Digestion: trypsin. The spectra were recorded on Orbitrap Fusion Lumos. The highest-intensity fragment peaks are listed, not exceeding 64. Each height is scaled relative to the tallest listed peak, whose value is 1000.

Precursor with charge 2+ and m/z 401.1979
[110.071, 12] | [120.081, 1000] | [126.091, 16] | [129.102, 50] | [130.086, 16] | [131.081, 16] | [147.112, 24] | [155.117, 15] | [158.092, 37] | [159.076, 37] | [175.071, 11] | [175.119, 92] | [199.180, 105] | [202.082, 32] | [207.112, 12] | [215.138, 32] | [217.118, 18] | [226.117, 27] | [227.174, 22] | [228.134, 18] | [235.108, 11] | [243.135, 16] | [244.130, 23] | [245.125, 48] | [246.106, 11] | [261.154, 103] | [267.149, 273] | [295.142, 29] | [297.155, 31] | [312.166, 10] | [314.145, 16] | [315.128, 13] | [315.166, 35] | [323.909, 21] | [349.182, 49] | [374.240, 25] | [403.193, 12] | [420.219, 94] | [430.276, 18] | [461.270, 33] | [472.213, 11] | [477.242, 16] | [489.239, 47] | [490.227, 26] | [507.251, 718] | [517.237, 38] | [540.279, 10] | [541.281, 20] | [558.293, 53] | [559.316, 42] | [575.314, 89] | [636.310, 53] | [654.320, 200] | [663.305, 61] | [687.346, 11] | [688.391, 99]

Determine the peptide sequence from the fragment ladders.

The precursor's neutral mass is 800.381 Da, given m/z 401.1979 and charge 2+.

y series from the C-terminal end, starting value H2O + H+ (19.018):
y1 175.119: +156.101 = R
y3 349.182: +174.063 = possibly S + S
y4 420.219: +71.037 = A
y5 507.251: +87.032 = S
y6 654.320: +147.069 = F
Between the last y ion and the whole peptide (MH+): 147.07 = F

Result: FFSA[174.063 Da]R, incomplete where a mass is shown.

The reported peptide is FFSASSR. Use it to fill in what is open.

174.063 = SS (calculated 174.064)
Total: 800.382 Da calculated, 800.381 Da from the precursor.

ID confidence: 98%
Explained peaks: {"F immonium": 120.08, "y5": 507.25, "a2": 267.15, "y6": 654.32, "y4": 420.22, "y1": 175.12, "y6-H2O": 636.31, "y3": 349.18, "y2-NH3": 245.13, "y5-H2O": 489.24, "y1-NH3": 158.09, "internal-SA": 159.08, "b2": 295.14, "y5-NH3": 490.23, "internal-SA-CO": 131.08, "y4-NH3": 403.19, "internal-FS-CO": 207.11, "internal-SS": 175.07, "internal-SAS": 246.11, "internal-FS": 235.11}